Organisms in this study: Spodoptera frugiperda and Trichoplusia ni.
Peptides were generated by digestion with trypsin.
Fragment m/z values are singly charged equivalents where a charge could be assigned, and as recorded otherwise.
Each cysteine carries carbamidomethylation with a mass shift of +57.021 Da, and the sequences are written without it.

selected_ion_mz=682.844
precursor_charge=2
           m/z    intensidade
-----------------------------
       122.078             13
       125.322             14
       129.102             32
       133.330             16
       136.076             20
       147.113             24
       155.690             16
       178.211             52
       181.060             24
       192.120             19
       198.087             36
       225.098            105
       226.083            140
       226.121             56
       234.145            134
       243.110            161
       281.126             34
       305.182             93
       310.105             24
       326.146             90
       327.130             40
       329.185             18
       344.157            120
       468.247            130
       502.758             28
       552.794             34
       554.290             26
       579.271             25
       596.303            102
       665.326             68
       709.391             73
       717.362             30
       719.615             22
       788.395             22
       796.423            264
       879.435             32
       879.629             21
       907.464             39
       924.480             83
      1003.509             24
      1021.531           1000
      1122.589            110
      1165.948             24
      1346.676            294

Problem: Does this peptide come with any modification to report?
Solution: No reportable modification.

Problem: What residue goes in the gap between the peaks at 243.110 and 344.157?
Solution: The gap comes to 101.047. The residue that fits is threonine (T), residue mass 101.048.

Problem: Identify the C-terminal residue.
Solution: K, that is, lysine.

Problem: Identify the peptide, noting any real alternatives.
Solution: QNTPQSLQYASK
Match probability: 99%
Competing matches: n/a

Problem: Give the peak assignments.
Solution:
129.102,y1-18
136.076,Y immonium
147.113,y1
225.098,b2-18
226.083,b2-17
226.121,int(PQ)
234.145,y2
243.110,b2
305.182,y3
326.146,b3-18
327.130,b3-17
329.185,int(QSL)
344.157,b3
468.247,y4
502.758,y9-17^2+
552.794,y10-18^2+
554.290,int(PQSLQ)
596.303,y5
709.391,y6
717.362,int(PQSLQY)
796.423,y7
879.435,b8-18
924.480,y8
1021.531,y9
1122.589,y10

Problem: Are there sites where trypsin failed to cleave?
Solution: Missed cleavages: none.